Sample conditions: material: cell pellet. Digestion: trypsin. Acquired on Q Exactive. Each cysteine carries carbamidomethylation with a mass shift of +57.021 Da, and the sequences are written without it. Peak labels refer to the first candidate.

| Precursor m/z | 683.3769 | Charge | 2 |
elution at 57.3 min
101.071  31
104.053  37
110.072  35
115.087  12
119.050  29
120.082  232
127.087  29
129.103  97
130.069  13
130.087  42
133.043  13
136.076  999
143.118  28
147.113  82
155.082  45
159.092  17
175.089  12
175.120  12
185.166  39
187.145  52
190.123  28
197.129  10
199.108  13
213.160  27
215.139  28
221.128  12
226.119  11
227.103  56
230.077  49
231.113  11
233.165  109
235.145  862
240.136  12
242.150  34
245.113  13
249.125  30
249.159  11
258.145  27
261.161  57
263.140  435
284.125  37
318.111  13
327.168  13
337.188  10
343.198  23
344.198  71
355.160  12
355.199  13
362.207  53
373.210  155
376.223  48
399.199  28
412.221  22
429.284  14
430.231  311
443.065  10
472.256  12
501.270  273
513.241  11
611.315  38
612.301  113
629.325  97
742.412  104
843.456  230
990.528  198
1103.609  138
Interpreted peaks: y1 +K 147.11 | y3 +PE 373.21 | y4 +G 430.23 | y5 +A 501.27 | y6 +Q 629.33 | y7 +I 742.41 | y8 +T 843.46 | y9 +F 990.53 | y10 +L 1103.61 | b2 +YV 263.14 | b3 +L 376.22 | y1-H2O 129.10 | y1-NH3 130.09 | y2-H2O 258.15 | y3-H2O 355.20 | y4-H2O 412.22 | y6-H2O 611.32 | y6-NH3 612.30 | a2 235.15 | internal GP-CO 127.09 | internal GP 155.08 | internal VL-CO 185.17 | internal TI-CO 187.15 | internal TI-H2O 197.13 | internal PE-CO 199.11 | internal VL 213.16 | internal TI 215.14 | internal FT-CO 221.13 | internal AGP 226.12 | internal PE 227.10 | internal FT-H2O 231.11 | internal LF-CO 233.17 | internal IQ 242.15 | internal FT 249.13 | internal LF 261.16 | internal GPE 284.13 | internal TIQ 343.20 | internal LFT-H2O 344.20 | internal AGPE 355.16 | internal LFT 362.21 | Imm-Q 101.07 | Imm-F 120.08 | Imm-Y 136.08
Proposed peptide: YVLFTIQAGPEK (confidence 0.99)
PTMs: none | Calculated mass: 1364.7340 Da | Error: +3.8 ppm | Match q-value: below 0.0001 | Order not fixed by the main ion series: Y1-V2, P10-E11